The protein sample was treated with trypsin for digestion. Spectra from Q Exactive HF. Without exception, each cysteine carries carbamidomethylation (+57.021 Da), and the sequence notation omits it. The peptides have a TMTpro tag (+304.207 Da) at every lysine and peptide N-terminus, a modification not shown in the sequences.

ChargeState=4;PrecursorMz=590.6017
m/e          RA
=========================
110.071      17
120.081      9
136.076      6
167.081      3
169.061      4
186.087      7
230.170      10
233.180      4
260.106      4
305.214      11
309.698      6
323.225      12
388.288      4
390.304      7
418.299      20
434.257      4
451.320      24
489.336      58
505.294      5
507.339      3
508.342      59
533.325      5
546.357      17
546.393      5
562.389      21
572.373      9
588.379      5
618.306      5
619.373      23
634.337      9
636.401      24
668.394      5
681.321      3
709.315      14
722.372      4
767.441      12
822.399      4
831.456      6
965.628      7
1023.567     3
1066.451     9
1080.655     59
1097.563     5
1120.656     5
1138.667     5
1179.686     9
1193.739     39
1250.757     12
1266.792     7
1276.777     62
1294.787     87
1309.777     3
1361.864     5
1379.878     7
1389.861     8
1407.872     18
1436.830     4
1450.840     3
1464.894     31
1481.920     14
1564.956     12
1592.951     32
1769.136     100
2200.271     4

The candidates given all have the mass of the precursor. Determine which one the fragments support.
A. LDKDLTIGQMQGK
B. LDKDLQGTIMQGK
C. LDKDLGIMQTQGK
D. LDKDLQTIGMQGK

Option A. Ion matches (b and y): 13 for A, 10 for B, 9 for C and 10 for D.

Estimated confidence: secure
Annotated peaks: 186.087 int(GQ) | 260.106 int(QM) | 305.214 intact tag | 390.304 a1 | 418.299 b1 | 451.320 y1 | 508.342 y2 | 533.325 b2 | 619.373 y3-NH3 | 636.401 y3 | 767.441 y4 | 965.628 b3 | 1080.655 b4 | 1193.739 b5 | 1266.792 a6 | 1276.777 b6-H2O | 1294.787 b6 | 1379.878 a7 | 1389.861 b7-H2O | 1407.872 b7 | 1464.894 b8 | 1564.956 a9 | 1592.951 b9